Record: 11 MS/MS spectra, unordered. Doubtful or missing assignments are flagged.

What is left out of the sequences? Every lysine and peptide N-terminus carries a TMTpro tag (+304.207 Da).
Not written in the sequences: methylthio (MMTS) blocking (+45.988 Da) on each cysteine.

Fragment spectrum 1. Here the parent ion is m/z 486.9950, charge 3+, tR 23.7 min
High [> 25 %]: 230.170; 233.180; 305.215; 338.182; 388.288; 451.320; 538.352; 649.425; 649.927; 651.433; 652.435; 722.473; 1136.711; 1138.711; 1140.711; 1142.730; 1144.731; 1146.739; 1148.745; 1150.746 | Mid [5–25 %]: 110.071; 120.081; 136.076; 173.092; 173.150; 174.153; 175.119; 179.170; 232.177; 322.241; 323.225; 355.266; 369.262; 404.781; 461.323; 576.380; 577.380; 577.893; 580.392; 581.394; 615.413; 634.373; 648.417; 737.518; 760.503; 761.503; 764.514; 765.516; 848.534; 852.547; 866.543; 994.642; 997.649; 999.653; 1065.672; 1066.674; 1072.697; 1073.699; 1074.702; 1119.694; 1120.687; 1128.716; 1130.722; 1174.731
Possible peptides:
#1 KAHLILR - 0.65
Explained peaks:
m/z 110.07: Imm-H
m/z 175.12: y1
m/z 305.22: whole tag
m/z 369.26: b1(2+)
m/z 404.78: b2(2+)
m/z 651.43: y5
m/z 722.47: y6
m/z 737.52: b1

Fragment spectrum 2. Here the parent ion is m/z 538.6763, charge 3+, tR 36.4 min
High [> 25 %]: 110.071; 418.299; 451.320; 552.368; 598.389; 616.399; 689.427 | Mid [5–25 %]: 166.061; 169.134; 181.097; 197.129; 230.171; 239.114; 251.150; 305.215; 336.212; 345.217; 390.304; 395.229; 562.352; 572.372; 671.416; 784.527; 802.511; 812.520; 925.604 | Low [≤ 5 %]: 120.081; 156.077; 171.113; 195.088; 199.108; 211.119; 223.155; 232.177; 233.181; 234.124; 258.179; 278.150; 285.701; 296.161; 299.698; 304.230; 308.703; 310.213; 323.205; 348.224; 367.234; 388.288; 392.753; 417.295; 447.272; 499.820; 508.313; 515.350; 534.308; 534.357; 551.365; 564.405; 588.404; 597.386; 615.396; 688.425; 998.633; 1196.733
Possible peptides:
#1 IPTPVIHTK - 0.99
Calculated monoisotopic mass: 1613.0162 Da
Precursor mass error: -5.6 ppm
Bonds covered: 7 of 8
Explained peaks:
m/z 110.07: Imm-H
m/z 169.13: internal PV-28
m/z 171.11: internal PT-28
m/z 181.10: internal PT-18
m/z 197.13: internal PV
m/z 199.11: internal PT
m/z 211.12: internal HT-28
m/z 223.16: internal IH-28
m/z 239.11: internal HT
m/z 251.15: internal IH
m/z 278.15: internal PTP-18
m/z 296.16: internal PTP
m/z 305.22: whole tag
m/z 310.21: internal PVI
m/z 336.21: y3-18(2+)
m/z 345.22: y3(2+)
m/z 367.23: y7(3+)
m/z 390.30: a1
m/z 392.75: y4-18(2+)
m/z 395.23: internal PTPV
m/z 418.30: b1
m/z 447.27: internal PVIH
m/z 451.32: y1
m/z 499.82: y6(2+)
m/z 508.31: internal PTPVI
m/z 515.35: b2
m/z 534.36: y2-18
m/z 552.37: y2
m/z 588.40: a3
m/z 598.39: b3-18
m/z 616.40: b3
m/z 671.42: y3-18
m/z 689.43: y3
m/z 784.53: a5
m/z 802.51: y4
m/z 812.52: b5
m/z 925.60: b6
m/z 998.63: y6
m/z 1196.73: y8

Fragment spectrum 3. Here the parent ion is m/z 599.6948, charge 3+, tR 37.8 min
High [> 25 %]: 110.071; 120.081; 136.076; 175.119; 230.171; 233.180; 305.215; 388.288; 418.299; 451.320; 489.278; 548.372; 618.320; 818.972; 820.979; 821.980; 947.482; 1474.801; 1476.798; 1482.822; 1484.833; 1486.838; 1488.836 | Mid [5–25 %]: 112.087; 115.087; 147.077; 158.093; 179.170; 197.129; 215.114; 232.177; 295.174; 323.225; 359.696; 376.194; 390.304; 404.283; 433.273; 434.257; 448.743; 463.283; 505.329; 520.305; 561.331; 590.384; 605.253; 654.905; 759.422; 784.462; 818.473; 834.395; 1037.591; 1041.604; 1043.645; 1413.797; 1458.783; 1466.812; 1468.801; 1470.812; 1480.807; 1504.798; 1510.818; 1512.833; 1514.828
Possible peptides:
#1 LKLSEELSGGR - 0.99
Calculated monoisotopic mass: 1796.0653 Da
Precursor mass error: -1.5 ppm
Bonds covered: 7 of 10
Explained peaks:
m/z 112.09: Imm-R-17
m/z 158.09: y1-17
m/z 175.12: y1
m/z 215.11: y2-17
m/z 305.22: whole tag
m/z 376.19: y4
m/z 390.30: a1
m/z 418.30: b1
m/z 489.28: y5
m/z 590.38: b5(2+)
m/z 618.32: y6
m/z 654.91: b6(2+)
m/z 834.40: y8
m/z 947.48: y9

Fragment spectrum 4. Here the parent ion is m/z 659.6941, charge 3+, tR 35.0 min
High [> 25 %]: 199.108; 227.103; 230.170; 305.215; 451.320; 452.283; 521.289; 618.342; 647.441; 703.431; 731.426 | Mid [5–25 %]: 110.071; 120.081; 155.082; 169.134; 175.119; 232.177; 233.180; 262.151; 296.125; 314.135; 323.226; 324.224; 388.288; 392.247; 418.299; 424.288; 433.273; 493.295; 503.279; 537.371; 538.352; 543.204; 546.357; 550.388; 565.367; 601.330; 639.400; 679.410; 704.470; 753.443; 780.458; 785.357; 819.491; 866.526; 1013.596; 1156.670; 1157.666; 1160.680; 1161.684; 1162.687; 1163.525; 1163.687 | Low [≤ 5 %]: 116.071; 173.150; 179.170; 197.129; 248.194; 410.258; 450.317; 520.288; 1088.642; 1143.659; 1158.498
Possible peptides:
#1 SEPIPESNDGPVK - 0.99
Calculated monoisotopic mass: 1976.0712 Da
Precursor mass error: -5.4 ppm
Bonds covered: 9 of 12
Explained peaks:
m/z 296.13: internal PES-18
m/z 305.22: whole tag
m/z 314.14: internal PES
m/z 324.22: y3(2+)
m/z 392.25: b1
m/z 451.32: y1
m/z 493.30: a2
m/z 503.28: b2-18
m/z 521.29: b2
m/z 543.20: internal PESND
m/z 550.39: y2
m/z 618.34: b3
m/z 647.44: y3
m/z 703.43: a4
m/z 704.47: y4
m/z 731.43: b4
m/z 819.49: y5

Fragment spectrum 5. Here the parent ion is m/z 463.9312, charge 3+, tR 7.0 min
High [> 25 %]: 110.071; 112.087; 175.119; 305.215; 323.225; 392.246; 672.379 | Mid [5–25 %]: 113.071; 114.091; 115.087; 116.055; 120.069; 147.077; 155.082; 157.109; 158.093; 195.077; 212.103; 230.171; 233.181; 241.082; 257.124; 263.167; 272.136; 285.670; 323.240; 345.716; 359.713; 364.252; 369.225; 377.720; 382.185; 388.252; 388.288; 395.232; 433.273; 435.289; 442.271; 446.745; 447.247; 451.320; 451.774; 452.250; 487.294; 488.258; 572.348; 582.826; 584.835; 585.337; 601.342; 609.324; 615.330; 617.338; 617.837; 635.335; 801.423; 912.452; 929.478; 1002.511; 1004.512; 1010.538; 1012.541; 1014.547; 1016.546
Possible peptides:
#1 RQEAIAQNR - 0.99
Calculated monoisotopic mass: 1388.7809 Da
Precursor mass error: -6.6 ppm
Bonds covered: 7 of 8
Explained peaks:
m/z 112.09: Imm-R-17
m/z 157.11: y1-18
m/z 158.09: y1-17
m/z 175.12: y1
m/z 272.14: y2-17
m/z 305.22: whole tag
m/z 359.71: b3(2+)
m/z 395.23: b4(2+)
m/z 451.77: b5(2+)
m/z 487.29: b6(2+)
m/z 488.26: y4
m/z 572.35: b2-17
m/z 601.34: y5
m/z 672.38: y6
m/z 801.42: y7
m/z 912.45: y8-17
m/z 929.48: y8

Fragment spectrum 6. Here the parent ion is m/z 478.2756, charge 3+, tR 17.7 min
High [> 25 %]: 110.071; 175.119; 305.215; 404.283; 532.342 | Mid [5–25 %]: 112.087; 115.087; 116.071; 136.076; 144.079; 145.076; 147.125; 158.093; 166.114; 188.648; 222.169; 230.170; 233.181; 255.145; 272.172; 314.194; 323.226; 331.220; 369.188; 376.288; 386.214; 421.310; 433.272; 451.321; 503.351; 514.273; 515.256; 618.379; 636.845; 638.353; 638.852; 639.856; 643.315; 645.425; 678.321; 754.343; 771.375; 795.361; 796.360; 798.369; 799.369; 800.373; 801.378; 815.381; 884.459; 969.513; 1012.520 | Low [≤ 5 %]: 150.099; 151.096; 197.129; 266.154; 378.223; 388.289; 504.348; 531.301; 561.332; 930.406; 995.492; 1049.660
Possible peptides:
#1 VQLQEAERR - 0.99
Calculated monoisotopic mass: 1431.8119 Da
Precursor mass error: -4.8 ppm
Bonds covered: 6 of 8
Explained peaks:
m/z 112.09: Imm-R-17
m/z 158.09: y1-17
m/z 166.11: y2(2+)
m/z 175.12: y1
m/z 266.15: y4(2+)
m/z 305.22: whole tag
m/z 314.19: y2-17
m/z 331.22: y2
m/z 376.29: a1
m/z 404.28: b1
m/z 504.35: a2
m/z 514.27: y4-17
m/z 531.30: y4
m/z 532.34: b2
m/z 643.32: y5-17
m/z 645.43: b3
m/z 771.38: y6-17
m/z 884.46: y7-17
m/z 1012.52: y8-17

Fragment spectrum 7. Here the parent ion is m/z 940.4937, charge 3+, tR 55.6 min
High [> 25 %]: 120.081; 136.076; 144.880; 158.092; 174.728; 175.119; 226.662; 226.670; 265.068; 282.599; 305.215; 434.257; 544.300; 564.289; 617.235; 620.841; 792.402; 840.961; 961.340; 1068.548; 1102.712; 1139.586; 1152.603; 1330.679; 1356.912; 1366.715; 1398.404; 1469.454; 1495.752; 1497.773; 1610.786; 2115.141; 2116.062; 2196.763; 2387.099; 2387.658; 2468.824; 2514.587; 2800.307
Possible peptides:
#1 EAGSQKDENLALYVENQFR - 0.99
Calculated monoisotopic mass: 2818.4747 Da
Precursor mass error: -5.5 ppm
Bonds covered: 9 of 18
Explained peaks:
m/z 120.08: Imm-F
m/z 136.08: Imm-Y
m/z 158.09: y1-17
m/z 175.12: y1
m/z 305.22: whole tag
m/z 434.26: b1
m/z 564.29: y4
m/z 792.40: y6
m/z 840.96: b10(2+)
m/z 1068.55: y8
m/z 1139.59: y9
m/z 1366.72: y11
m/z 1495.75: y12
m/z 1610.79: y13

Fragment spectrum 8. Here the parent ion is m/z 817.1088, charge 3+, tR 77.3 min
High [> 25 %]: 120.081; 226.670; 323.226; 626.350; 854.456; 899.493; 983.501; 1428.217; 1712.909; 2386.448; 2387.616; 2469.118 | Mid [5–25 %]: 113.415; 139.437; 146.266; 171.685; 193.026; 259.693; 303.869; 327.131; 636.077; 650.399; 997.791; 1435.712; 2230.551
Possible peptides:
#1 SFSLDEPPLFIPDNIATIR - 0.60
Explained peaks:
m/z 120.08: Imm-F
m/z 327.13: internal PDN
m/z 626.35: b3
m/z 854.46: b5
m/z 899.49: y8
m/z 983.50: b6

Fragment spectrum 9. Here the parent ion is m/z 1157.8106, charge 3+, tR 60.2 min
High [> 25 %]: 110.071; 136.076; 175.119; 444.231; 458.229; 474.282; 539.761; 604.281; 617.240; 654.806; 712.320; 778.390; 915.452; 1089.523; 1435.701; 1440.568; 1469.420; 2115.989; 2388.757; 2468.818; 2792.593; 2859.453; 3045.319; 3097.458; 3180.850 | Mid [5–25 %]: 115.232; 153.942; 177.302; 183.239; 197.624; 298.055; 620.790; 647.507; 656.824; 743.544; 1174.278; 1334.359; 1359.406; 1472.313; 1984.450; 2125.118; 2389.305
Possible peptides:
#1 TEQDHYETDYTTGGESCDELEEDWIR - 0.90
Calculated monoisotopic mass: 3470.4363 Da
Precursor mass error: -7.6 ppm
Bonds covered: 10 of 25
Explained peaks:
m/z 110.07: Imm-H
m/z 136.08: Imm-Y
m/z 175.12: y1
m/z 458.23: b5(2+)
m/z 474.28: y3
m/z 539.76: b6(2+)
m/z 604.28: b7(2+)
m/z 654.81: b8(2+)
m/z 712.32: b9(2+)
m/z 778.39: b4
m/z 915.45: b5
m/z 1089.52: y8
m/z 1440.57: y11

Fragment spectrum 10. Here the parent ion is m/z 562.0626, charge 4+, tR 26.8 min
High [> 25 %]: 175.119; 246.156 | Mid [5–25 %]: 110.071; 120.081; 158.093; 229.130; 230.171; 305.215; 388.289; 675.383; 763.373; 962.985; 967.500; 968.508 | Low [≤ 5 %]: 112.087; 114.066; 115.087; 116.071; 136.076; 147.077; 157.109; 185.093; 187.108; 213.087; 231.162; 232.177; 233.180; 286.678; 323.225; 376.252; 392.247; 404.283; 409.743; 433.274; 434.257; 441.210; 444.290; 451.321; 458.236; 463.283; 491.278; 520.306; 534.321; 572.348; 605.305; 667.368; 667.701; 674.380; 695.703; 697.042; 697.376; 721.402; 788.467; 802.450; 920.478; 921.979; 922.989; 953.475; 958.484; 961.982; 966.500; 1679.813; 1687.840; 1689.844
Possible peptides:
#1 RQQEGFKGTFPDAR - 0.90
Calculated monoisotopic mass: 2244.2260 Da
Precursor mass error: -2.1 ppm
Bonds covered: 6 of 13
Explained peaks:
m/z 112.09: Imm-R-17
m/z 120.08: Imm-F
m/z 157.11: y1-18
m/z 158.09: y1-17
m/z 175.12: y1
m/z 185.09: internal PD-28
m/z 213.09: internal PD
m/z 229.13: y2-17
m/z 231.16: b1(2+)
m/z 246.16: y2
m/z 286.68: b2-17(2+)
m/z 305.22: whole tag
m/z 441.21: y4-17
m/z 458.24: y4
m/z 572.35: b2-17
m/z 605.31: y5
m/z 667.37: b12(3+)
m/z 667.70: b12(3+) iso1
m/z 763.37: y7

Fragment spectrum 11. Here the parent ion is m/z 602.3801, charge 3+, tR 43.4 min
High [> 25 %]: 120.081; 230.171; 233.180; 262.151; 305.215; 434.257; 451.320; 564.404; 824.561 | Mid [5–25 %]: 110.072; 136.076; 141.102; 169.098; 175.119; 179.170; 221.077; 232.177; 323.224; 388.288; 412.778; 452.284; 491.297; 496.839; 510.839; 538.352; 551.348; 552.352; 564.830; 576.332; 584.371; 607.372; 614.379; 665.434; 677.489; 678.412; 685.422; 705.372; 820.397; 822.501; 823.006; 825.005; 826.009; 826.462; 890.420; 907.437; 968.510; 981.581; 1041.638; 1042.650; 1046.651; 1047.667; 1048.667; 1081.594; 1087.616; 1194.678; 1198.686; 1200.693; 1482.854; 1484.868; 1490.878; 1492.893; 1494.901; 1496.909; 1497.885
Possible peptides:
#1 EKDFLLK - 0.95
Calculated monoisotopic mass: 1804.1280 Da
Precursor mass error: -5.3 ppm
Bonds covered: 5 of 6
Explained peaks:
m/z 120.08: Imm-F
m/z 305.22: whole tag
m/z 412.78: y4(2+)
m/z 434.26: b1
m/z 451.32: y1
m/z 491.30: b3(2+)
m/z 564.40: y2
m/z 564.83: b4(2+)
m/z 677.49: y3
m/z 824.56: y4
m/z 981.58: b3

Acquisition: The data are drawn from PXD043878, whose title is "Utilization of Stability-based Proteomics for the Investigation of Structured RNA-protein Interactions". Source species: Homo sapiens. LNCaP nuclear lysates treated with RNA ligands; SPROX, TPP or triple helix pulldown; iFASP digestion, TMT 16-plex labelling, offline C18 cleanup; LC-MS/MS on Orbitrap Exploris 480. The sample: strain: LNCaP; material: nuclear lysate. The protease here was trypsin. The measurements used Orbitrap Exploris 480 as the mass spectrometer and HCD for fragmentation.